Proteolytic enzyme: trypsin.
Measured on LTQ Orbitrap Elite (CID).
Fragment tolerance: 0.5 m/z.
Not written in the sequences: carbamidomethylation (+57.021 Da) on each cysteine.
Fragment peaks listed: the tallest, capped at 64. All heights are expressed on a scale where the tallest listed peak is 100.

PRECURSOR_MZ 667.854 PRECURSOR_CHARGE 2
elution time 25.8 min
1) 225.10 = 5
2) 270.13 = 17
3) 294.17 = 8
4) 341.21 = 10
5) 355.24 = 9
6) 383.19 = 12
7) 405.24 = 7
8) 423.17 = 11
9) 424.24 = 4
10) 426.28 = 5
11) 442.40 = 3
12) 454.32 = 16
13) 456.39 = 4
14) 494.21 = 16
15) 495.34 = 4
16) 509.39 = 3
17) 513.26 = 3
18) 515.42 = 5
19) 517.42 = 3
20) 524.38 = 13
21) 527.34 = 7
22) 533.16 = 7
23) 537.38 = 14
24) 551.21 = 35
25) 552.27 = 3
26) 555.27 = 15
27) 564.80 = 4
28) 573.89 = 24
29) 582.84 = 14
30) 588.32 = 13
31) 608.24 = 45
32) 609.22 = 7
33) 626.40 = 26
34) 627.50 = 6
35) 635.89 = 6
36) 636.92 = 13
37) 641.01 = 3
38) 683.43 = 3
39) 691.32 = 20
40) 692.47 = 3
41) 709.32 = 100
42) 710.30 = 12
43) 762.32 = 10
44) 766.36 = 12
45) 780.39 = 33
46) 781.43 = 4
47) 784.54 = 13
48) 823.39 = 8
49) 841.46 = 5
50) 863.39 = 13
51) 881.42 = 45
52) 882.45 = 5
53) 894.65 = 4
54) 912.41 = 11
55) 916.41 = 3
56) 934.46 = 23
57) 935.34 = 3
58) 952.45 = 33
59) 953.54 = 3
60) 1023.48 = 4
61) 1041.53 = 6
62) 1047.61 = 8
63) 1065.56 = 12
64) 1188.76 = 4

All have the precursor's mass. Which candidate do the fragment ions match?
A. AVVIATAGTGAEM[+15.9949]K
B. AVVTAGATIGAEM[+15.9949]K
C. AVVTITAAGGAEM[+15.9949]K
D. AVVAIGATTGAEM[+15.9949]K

Select A (AVVIATAGTGAEM[+15.9949]K).

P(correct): 0.99
Peak annotations:
m/z 270.13: b3
m/z 294.17: y2
m/z 355.24: a4 or y7++
m/z 383.19: b4
m/z 405.24: y3-H2O
m/z 423.17: y3
m/z 424.24: y3 isotope
m/z 426.28: a5
m/z 454.32: b5
m/z 494.21: y4
m/z 495.34: y4 isotope
m/z 524.38: y11-H2O++
m/z 527.34: a6
m/z 537.38: b6-H2O
m/z 551.21: y5
m/z 552.27: y5 isotope
m/z 555.27: b6
m/z 573.89: y12-H2O++
m/z 582.84: y12++
m/z 626.40: b7
m/z 627.50: b7 isotope
m/z 683.43: b8
m/z 691.32: y7-H2O
m/z 692.47: y7-H2O isotope
m/z 709.32: y7
m/z 710.30: y7 isotope
m/z 762.32: y8-H2O
m/z 766.36: b9-H2O
m/z 780.39: y8
m/z 781.43: y8 isotope
m/z 784.54: b9
m/z 823.39: b10-H2O
m/z 841.46: b10
m/z 863.39: y9-H2O
m/z 881.42: y9
m/z 882.45: y9 isotope
m/z 894.65: b11-H2O
m/z 912.41: b11
m/z 934.46: y10-H2O
m/z 952.45: y10
m/z 953.54: y10 isotope
m/z 1023.48: b12-H2O
m/z 1041.53: b12
m/z 1047.61: y11-H2O
m/z 1065.56: y11